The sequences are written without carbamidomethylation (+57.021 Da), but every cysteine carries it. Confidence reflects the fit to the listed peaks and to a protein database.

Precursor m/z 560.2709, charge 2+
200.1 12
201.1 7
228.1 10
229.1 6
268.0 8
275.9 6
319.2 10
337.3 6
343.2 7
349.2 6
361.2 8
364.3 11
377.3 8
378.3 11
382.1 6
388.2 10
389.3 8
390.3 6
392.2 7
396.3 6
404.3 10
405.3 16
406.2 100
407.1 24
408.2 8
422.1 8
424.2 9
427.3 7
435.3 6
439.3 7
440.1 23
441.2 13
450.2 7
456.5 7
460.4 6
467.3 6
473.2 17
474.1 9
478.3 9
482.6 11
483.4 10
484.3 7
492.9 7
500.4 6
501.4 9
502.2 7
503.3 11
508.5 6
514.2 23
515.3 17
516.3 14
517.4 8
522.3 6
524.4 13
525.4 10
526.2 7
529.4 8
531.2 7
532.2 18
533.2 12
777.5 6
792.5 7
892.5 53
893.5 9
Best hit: NIDMEQIEK
ID confidence: 90%
Theoretical neutral mass: 1118.5278 Da
Mass error: -0.5 ppm
Bonds covered: 3 of 8
Source protein: Tryptophan--tRNA ligase, cytoplasmic (TCDM_02953, V5B4S5)
Organism: Trypanosoma cruzi
Measured neutral mass: 1118.527 Da
Residues whose order the peaks leave open: M4-K9
Assignments:
200.1 12 a2
201.1 7 unassigned
228.1 10 b2
229.1 6 unassigned
268.0 8 unassigned
275.9 6 unassigned
319.2 10 unassigned
337.3 6 unassigned
343.2 7 b3
349.2 6 unassigned
361.2 8 unassigned
364.3 11 unassigned
377.3 8 unassigned
378.3 11 unassigned
382.1 6 unassigned
388.2 10 unassigned
389.3 8 unassigned
390.3 6 unassigned
392.2 7 unassigned
396.3 6 unassigned
404.3 10 unassigned
405.3 16 unassigned
406.2 100 unassigned
407.1 24 unassigned
408.2 8 unassigned
422.1 8 unassigned
424.2 9 unassigned
427.3 7 unassigned
435.3 6 unassigned
439.3 7 unassigned
440.1 23 unassigned
441.2 13 unassigned
450.2 7 unassigned
456.5 7 unassigned
460.4 6 unassigned
467.3 6 unassigned
473.2 17 unassigned
474.1 9 unassigned
478.3 9 unassigned
482.6 11 unassigned
483.4 10 unassigned
484.3 7 unassigned
492.9 7 unassigned
500.4 6 unassigned
501.4 9 unassigned
502.2 7 unassigned
503.3 11 y8++
508.5 6 unassigned
514.2 23 unassigned
515.3 17 unassigned
516.3 14 unassigned
517.4 8 unassigned
522.3 6 unassigned
524.4 13 unassigned
525.4 10 unassigned
526.2 7 unassigned
529.4 8 unassigned
531.2 7 unassigned
532.2 18 unassigned
533.2 12 unassigned
777.5 6 y6
792.5 7 unassigned
892.5 53 y7
893.5 9 y7 M+1

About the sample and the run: Sample: Trypanosoma cruzi Dm28c. For digestion, trypsin was used. Source instrument: LTQ Orbitrap XL ETD. The fragment scans are low resolution (about ±0.5 m/z).